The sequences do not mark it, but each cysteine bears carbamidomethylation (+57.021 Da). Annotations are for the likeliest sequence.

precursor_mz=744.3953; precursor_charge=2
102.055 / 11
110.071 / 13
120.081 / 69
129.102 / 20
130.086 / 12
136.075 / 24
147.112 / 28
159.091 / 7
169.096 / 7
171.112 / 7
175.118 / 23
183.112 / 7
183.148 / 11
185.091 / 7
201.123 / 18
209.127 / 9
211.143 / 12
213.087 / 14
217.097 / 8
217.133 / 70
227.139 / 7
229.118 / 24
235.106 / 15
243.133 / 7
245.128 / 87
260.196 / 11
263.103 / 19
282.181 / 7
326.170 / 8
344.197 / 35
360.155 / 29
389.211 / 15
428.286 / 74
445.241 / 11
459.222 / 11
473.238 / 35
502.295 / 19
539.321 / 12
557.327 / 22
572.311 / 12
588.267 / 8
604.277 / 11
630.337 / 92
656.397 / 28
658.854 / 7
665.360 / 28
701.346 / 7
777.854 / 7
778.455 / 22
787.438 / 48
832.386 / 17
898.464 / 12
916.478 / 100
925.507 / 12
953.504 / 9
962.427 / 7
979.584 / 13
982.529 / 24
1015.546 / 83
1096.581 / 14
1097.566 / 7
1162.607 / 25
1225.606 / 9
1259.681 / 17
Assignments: 147.112 is y(1) +K, 260.196 is y(2) +I, 428.286 is y(4) +PA, 557.327 is y(5) +E, 656.397 is y(6) +V, 787.438 is y(7) +M, 916.478 is y(8) +E, 1015.546 is y(9) +V, 1162.607 is y(10) +F, 630.337 is y(11)^2 +P, 229.118 is b(2) +ID, 326.170 is b(3) +P, 473.238 is b(4) +F, 572.311 is b(5) +V, 701.346 is b(6) +E, 832.386 is b(7) +M, 129.102 is y(1)-H2O, 130.086 is y(1)-NH3, 539.321 is y(5)-H2O, 898.464 is y(8)-H2O, 201.123 is a(2), 445.241 is a(4), 169.096 is PA internal, 185.091 is DP-CO internal, 213.087 is DP internal, 217.133 is PF-CO internal, 245.128 is PF internal, 282.181 is PAI internal, 344.197 is PFV internal, 360.155 is DPF internal, 459.222 is DPFV internal, 604.277 is PFVEM internal, 102.055 is imm. E, 120.081 is imm. F
Sequences that fit: {"IDPFVEMVEPAIK": "99%"}
Elemental formula: C69H110N14O20S; Monoisotopic mass: 1486.7742 Da; Explained intensity: 73%; Cleavages seen: 10 of 12; Protein match: NAD-dependent epimerase/dehydratase domain-containing protein (AXG93_815s1630, A0A176W0A0); Location: 99-111; Organism: Marchantia polymorpha; Order not fixed by the main ion series: I1-D2, P10-A11
Probably co-isolated: FDENGFLYIVDR, charge 2, m/z 744.36; its peaks: 175.118 is y(1), 263.103 is b(2), 389.211 is y(3), 502.295 is y(4), 665.360 is y(5), 925.507 is y(7), 982.529 is y(8), 1096.581 is y(9)

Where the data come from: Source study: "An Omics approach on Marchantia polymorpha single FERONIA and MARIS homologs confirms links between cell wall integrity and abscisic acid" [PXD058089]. The sample under study is from Marchantia polymorpha. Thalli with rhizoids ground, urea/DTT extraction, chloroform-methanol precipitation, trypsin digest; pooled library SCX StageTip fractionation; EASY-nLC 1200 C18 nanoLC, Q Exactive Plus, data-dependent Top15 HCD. Experimental condition: run type: fraction series; material: thallus with rhizoids; pooled conditions: Tak-1, Tak-2, Mpfer-1, Mpmri-1; extract: strong cation exchange fractionation; fraction: SCX fraction 8. Digestion enzyme: trypsin. Instrument: Q Exactive Plus; fragmentation: HCD.